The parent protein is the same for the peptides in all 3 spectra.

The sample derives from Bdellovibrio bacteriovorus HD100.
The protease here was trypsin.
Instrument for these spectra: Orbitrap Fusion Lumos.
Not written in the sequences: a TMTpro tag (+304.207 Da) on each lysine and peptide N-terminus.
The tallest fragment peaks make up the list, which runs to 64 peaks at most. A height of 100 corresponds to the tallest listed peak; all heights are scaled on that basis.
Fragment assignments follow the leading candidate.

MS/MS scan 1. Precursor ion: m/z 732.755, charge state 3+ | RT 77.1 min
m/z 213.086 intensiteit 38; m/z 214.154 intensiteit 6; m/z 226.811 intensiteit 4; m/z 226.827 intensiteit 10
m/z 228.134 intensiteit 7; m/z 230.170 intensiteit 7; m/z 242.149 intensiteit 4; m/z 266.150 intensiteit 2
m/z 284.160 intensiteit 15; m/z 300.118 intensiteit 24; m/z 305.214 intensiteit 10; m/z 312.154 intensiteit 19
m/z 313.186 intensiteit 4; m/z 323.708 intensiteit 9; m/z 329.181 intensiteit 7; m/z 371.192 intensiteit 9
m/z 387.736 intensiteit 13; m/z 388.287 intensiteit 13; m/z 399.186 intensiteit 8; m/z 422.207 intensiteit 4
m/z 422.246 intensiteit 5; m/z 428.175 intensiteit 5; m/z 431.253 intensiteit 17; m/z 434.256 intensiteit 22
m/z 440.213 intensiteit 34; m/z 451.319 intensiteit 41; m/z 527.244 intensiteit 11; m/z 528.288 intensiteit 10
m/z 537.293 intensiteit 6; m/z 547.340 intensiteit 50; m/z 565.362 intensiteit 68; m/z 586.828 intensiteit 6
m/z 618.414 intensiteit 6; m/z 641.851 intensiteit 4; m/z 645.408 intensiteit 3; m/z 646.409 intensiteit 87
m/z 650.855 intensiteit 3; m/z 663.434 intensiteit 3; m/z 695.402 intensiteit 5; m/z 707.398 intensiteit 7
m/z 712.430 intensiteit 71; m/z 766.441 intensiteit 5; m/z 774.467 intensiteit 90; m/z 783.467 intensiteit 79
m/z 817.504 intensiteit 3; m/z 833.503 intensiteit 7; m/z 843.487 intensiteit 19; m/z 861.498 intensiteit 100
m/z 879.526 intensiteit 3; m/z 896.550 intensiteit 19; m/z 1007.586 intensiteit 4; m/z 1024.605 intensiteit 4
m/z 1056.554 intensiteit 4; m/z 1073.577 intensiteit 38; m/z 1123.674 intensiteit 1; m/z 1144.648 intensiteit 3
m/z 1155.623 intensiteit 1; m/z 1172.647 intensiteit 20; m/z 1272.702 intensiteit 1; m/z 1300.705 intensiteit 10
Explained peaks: {"internal-PD": 213.086, "internal-QI-28": 214.154, "internal-VQ": 228.134, "internal-QI": 242.149, "internal-SPD": 300.118, "intact tag": 305.214, "internal-PDV": 312.154, "internal-QIA": 313.186, "internal-SPDV": 399.186, "internal-QSPD": 428.175, "b1": 434.256, "internal-PDVQ": 440.213, "y1": 451.319, "b2": 547.340, "y2": 565.362, "a3": 618.414, "b3": 646.409, "y3-17": 695.402, "y3": 712.430, "y4-17": 766.441, "b4": 774.467, "y4": 783.467, "a5": 833.503, "b5-18": 843.487, "b5": 861.498, "y5-17": 879.526, "y5": 896.550, "y6-17": 1007.586, "y6": 1024.605, "b7-17": 1056.554, "b7": 1073.577, "y7": 1123.674, "a8": 1144.648, "b8-17": 1155.623, "b8": 1172.647, "a9": 1272.702, "b9": 1300.705}
Rank 1: ELVQSPDVQIAFNK
Estimated probability: 0.99

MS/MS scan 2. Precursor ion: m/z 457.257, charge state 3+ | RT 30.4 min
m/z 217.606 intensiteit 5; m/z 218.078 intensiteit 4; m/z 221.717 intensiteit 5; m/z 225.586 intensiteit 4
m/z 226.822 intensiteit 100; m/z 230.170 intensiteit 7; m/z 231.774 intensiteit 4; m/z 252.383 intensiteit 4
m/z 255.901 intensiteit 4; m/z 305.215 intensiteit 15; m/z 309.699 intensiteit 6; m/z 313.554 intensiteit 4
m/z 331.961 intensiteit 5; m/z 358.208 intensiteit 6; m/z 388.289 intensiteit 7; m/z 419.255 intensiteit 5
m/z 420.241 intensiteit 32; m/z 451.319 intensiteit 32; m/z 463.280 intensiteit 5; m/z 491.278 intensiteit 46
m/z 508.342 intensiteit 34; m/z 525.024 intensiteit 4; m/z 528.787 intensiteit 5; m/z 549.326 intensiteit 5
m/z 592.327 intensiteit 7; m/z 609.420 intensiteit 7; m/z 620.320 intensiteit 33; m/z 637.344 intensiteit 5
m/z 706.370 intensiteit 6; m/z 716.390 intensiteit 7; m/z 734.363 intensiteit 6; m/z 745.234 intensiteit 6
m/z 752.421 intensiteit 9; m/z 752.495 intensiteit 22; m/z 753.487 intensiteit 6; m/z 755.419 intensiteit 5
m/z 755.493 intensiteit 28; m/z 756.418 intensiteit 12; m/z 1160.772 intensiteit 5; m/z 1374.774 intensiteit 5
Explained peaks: {"intact tag": 305.215, "b1": 420.241, "y1": 451.319, "a2": 463.280, "b2": 491.278, "y2": 508.342, "a3": 592.327, "b3": 620.320, "a4": 706.370, "b4": 734.363}
Rank 1: DAENQGK
Estimated probability: 0.99

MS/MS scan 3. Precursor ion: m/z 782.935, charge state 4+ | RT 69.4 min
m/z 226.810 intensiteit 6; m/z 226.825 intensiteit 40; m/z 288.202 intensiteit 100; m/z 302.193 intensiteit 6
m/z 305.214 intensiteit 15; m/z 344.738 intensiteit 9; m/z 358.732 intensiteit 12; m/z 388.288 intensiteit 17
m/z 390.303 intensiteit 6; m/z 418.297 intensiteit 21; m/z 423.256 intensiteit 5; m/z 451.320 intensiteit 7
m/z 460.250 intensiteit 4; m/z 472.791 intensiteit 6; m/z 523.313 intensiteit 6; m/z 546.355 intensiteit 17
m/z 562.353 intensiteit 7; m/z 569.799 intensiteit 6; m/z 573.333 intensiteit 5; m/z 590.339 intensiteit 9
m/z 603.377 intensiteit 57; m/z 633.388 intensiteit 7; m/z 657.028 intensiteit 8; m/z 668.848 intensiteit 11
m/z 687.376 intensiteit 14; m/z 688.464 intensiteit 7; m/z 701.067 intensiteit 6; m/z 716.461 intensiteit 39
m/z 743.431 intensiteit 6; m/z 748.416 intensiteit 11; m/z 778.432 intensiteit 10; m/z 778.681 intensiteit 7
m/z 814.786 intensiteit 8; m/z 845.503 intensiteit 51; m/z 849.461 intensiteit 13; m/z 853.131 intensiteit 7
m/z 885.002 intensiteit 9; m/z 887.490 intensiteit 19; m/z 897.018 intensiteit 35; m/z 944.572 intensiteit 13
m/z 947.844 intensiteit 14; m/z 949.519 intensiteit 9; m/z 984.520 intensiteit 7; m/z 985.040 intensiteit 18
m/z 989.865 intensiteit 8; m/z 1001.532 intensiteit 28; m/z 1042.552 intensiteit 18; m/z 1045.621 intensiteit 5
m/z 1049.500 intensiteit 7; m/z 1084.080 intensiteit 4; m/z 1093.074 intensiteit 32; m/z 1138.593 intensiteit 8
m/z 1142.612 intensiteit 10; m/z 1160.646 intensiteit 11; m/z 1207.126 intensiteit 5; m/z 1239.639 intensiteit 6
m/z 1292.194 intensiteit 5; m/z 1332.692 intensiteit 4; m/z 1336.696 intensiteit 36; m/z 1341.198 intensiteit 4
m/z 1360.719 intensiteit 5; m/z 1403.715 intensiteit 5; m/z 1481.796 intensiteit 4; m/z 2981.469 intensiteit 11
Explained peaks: {"y2": 288.202, "intact tag": 305.214, "a1": 390.303, "b1": 418.297, "y4": 460.250, "b2": 546.355, "internal-EK": 562.353, "y10^2+": 569.799, "y5": 573.333, "y13^3+": 590.339, "b3": 603.377, "internal-AEK": 633.388, "y15^3+": 657.028, "y12^2+": 668.848, "y6": 687.376, "a4": 688.464, "b4": 716.461, "internal-DAEK": 748.416, "precursor-18^4+": 778.432, "precursor-17^4+": 778.681, "b17^3+": 814.786, "b5": 845.503, "y13^2+": 885.002, "y8": 887.490, "b11^2+": 897.018, "b6": 944.572, "b21^3+": 947.844, "y14^2+": 949.519, "y15^2+": 985.040, "y9": 1001.532, "y16^2+": 1042.552, "b7": 1045.621, "y17-18^2+": 1084.080, "y17^2+": 1093.074, "y10": 1138.593, "y18^2+": 1142.612, "b8": 1160.646, "y19^2+": 1207.126, "y11": 1239.639, "y21^2+": 1292.194, "y12": 1336.696, "b10": 1360.719}
Rank 1: IQGIEVTDAEKPTHNSLNIGDIR
Estimated probability: 0.99

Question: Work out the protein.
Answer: TIGR03545 family protein (Bd2946, Q6MJ40).

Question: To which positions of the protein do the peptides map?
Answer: IQGIEVTDAEKPTHNSLNIGDIR (77-99), ELVQSPDVQIAFNK (461-474), DAENQGK (625-631).

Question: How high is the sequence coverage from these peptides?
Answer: Of 651 residues, they cover 44 (7%).